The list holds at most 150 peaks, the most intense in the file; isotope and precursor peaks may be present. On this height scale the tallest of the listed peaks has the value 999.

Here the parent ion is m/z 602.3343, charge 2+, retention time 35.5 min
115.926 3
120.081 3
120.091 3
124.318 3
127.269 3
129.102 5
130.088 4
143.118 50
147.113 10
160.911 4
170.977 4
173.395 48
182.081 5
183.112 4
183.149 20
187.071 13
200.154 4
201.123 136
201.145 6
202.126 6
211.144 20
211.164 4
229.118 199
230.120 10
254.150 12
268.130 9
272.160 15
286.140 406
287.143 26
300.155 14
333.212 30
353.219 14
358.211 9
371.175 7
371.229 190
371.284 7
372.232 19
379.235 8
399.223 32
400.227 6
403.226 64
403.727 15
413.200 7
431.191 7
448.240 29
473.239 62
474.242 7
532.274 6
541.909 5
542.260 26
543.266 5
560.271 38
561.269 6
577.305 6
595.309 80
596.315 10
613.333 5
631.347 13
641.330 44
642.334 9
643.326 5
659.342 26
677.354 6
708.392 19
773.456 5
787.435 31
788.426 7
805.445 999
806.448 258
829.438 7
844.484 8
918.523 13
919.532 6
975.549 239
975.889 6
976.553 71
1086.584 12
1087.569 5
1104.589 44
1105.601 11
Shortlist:
#1 VEGIPIFDSVK | 99%
PTMs: none
Source protein: Succinate--CoA ligase [ADP-forming] subunit alpha (sucD, A0A0D8FSZ0)
Specificity: one end was not made by the enzyme
Residues whose order the peaks leave open: S9-V10
Marked peaks:
120.081 immonium F
129.102 y1-H2O+
130.088 y1-NH3+
147.113 y1+
183.149 IP-CO internal
187.071 EG internal
201.123 a2+
202.126 a2+ isotope
211.144 IP internal
229.118 b2+
230.120 b2+ isotope
268.130 b3-H2O+
286.140 b3+
287.143 b3+ isotope
300.155 EGI internal
333.212 y3+
358.211 PIF internal
371.229 a4+
372.232 a4+ isotope
399.223 b4+
400.227 b4+ isotope
403.226 y7++
403.727 y7++ isotope
448.240 y4+
473.239 PIFD internal
474.242 PIFD internal isotope
560.271 PIFDS internal
595.309 y5+
596.315 y5+ isotope
659.342 PIFDSV internal
708.392 y6+
787.435 y7-H2O+
805.445 y7+
806.448 y7+ isotope
918.523 y8+
919.532 y8+ isotope
975.549 y9+
976.553 y9+ isotope
1086.584 y10-H2O+
1087.569 y10-NH3+
1104.589 y10+
1105.601 y10+ isotope

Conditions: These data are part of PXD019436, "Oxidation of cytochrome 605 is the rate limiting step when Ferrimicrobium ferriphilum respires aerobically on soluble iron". Sampled organism(s): Ferrimicrobium acidiphilum DSM 19497. The sample: run type: fraction series; strain: DSM 19497; material: cells; fraction: basic reverse phase fraction 11. Proteolytic enzyme: trypsin. Instrument: Orbitrap Fusion, HCD.